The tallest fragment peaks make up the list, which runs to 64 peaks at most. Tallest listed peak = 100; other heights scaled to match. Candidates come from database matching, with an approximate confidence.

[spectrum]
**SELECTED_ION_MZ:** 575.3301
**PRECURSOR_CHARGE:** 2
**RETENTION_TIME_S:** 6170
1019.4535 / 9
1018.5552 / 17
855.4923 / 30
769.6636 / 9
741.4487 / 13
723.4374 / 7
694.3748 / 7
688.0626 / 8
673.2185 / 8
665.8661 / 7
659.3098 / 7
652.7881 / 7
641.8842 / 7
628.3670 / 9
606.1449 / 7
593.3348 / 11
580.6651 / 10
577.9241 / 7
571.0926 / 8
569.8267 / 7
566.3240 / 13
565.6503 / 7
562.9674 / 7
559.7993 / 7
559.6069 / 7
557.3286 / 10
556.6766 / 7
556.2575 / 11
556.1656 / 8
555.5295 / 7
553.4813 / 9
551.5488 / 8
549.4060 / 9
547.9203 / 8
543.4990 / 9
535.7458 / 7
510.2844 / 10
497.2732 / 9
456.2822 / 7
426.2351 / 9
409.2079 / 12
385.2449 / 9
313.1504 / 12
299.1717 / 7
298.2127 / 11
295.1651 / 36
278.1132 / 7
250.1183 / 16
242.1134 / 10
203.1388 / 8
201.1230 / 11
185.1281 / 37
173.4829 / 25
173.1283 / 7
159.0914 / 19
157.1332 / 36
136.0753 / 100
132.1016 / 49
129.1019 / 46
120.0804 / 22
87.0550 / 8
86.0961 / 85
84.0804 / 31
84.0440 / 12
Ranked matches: {"ALLSATALNYL": 0.99}
Modifications: none; Chemical formula: C53H88N12O16; Calculated monoisotopic mass: 1148.6441 Da; Bond coverage: 9 of 10; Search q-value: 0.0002; Taxon: Homo sapiens; Neutral mass: 1148.646 Da; Order not fixed by the main ion series: A1-L2
Marked peaks: immonium L/I 86.0961; immonium N 87.0550; y_1 132.1016; immonium Y 136.0753; a_2 157.1332; internal LS-CO 173.1283; b_2 185.1281; internal LS 201.1230; internal NY-CO 250.1183; internal NY 278.1132; y_2 295.1651; b_3 298.2127; internal ALN 299.1717; b_4 385.2449; y_3 409.2079; b_5 456.2822; b_6 557.3286; p-H2O++ 566.3240; y_5 593.3348; b_7 628.3670; y_6 694.3748; b_8-H2O 723.4374; b_8 741.4487; b_9 855.4923; b_10 1018.5552

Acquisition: The sample was prepared from Homo sapiens. Conditions of this sample: run type: fraction series; strain: SK-N-MC expressing HLA-A*02:01; material: cells; health: Ewing sarcoma; treatment: interferon gamma; dose: 100 IU/mL; time: 24 h; extract: HLA class I peptides (bb7.2 immunoprecipitation); fraction: 5. Take into account that no protease digestion was applied to these peptides. Fragment spectra were generated by HCD and measured on Orbitrap Fusion.